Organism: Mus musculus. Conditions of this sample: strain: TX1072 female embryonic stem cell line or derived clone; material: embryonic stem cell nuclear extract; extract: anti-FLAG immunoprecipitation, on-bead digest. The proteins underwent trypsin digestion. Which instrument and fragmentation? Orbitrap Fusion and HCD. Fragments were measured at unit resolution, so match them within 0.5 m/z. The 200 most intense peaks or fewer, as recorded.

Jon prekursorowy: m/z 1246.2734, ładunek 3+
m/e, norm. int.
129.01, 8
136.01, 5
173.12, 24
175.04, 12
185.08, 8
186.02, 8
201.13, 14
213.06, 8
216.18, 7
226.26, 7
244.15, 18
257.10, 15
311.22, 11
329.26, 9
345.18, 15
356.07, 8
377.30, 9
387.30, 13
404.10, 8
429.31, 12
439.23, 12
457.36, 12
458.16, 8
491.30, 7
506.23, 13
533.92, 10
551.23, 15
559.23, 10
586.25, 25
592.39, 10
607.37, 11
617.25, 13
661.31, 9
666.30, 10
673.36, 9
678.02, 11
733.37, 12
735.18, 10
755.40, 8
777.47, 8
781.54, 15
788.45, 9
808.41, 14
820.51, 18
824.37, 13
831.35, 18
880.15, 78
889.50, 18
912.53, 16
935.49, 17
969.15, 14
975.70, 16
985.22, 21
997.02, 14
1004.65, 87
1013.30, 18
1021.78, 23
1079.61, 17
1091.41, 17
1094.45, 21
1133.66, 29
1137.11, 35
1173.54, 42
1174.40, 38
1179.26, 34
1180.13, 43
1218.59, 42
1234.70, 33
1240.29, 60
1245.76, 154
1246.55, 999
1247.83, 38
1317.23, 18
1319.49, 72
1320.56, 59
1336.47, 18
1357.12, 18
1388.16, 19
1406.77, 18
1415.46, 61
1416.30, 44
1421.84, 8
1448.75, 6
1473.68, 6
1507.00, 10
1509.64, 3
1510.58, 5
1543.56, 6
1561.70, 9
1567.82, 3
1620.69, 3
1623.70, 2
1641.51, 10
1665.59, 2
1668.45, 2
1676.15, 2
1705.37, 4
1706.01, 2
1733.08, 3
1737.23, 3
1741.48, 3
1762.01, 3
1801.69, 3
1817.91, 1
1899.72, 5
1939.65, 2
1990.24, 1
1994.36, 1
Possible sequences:
1. TVQGAFFGVPVYKDHENCISGEDITHNGIVYTPK picked at isotope +1 (60%)
2. TVQGAFFGVPVYKDHENCISGEDITHN[Deamidated]GIVYTPK (25%)
Protein match: Pregnancy zone protein (Pzp, Q61838); Position in protein: 625-658; Organism: Mus musculus; Neutral mass: 3735.798 Da (M+1 peak)
Explained peaks, taking the likeliest candidate:
1004.65 → b10
1415.46 → y25^2
1240.29 → precursor-18^3
1179.26 → y32^3
586.25 → b6-18
244.15 → y2
1317.23 → y23^2
889.50 → b9-18
345.18 → y3
781.54 → y21^3
808.41 → b8
997.02 → b18^2
201.13 → b2
733.37 → b7-18
439.23 → b5-18
429.31 → a5
457.36 → b5
311.22 → b3-18
607.37 → y5
329.26 → b3
777.47 → y7
755.40 → b14^2
129.01 → y1-18
491.30 → y4-17
1543.56 → y14
136.01 → Y immonium
1509.64 → b14